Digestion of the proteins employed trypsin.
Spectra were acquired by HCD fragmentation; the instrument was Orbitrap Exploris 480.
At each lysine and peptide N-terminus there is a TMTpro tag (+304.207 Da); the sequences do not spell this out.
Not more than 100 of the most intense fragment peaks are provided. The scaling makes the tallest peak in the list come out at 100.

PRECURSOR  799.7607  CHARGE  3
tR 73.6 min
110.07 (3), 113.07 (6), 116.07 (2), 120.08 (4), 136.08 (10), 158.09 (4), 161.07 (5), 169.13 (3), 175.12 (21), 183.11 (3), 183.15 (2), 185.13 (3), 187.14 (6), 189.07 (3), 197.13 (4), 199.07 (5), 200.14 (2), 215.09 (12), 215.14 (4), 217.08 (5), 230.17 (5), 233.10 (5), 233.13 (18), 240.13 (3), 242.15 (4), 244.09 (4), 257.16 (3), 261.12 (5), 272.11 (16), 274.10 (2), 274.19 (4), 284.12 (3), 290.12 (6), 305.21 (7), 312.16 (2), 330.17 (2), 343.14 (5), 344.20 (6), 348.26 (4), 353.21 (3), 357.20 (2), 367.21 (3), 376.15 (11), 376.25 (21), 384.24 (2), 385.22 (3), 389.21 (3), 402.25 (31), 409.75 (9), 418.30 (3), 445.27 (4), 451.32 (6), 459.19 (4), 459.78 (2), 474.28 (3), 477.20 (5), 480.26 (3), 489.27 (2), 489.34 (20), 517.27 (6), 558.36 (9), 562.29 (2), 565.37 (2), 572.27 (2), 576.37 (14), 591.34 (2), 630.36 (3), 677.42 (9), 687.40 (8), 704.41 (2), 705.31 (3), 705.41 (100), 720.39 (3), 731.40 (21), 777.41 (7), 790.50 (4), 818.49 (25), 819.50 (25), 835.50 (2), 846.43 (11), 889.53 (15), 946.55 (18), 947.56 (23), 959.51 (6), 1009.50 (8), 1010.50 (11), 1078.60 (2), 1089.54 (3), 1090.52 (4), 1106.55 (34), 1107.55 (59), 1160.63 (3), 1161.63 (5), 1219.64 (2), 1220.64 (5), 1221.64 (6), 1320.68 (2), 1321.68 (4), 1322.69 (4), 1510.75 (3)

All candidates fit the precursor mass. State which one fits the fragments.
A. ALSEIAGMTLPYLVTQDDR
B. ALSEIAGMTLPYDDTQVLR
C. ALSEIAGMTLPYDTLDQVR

(C)

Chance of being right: 0.99
Assigned peaks: 136.08 [imm(Y)], 158.09 [y1-NH3+], 161.07 [int. GM-CO], 175.12 [y1+], 185.13 [int. IA], 187.14 [int. TL-CO], 189.07 [int. GM], 197.13 [int. TL-H2O], 199.07 [int. SE-H2O], 215.09 [int. MT-H2O], 215.14 [int. TL], 217.08 [int. SE], 233.10 [int. MT], 233.13 [int. PY-CO], 242.15 [int. IAG], 244.09 [int. DQ], 257.16 [y2-NH3+], 261.12 [int. PY], 272.11 [int. GMT-H2O], 274.19 [y2+], 290.12 [int. GMT], 305.21 [intact tag], 312.16 [int. LSE-H2O], 330.17 [int. LSE], 348.26 [a1+], 376.15 [int. PYD], 376.25 [b1+], 384.24 [y3-H2O+], 385.22 [y3-NH3+], 402.25 [y3+], 477.20 [int. PYDT], 489.34 [b2+], 517.27 [y4+], 558.36 [b3-H2O+], 576.37 [b3+], 630.36 [y5+], 677.42 [a4+], 687.40 [b4-H2O+], 705.31 [int. PYDTLD], 705.41 [b4+], 731.40 [y6+], 790.50 [a5+], 818.49 [b5+], 819.50 [b5+ isotope], 846.43 [y7+], 889.53 [b6+], 946.55 [b7+], 1009.50 [y8+], 1106.55 [y9+], 1160.63 [b9-H2O+], 1219.64 [y10+], 1320.68 [y11+]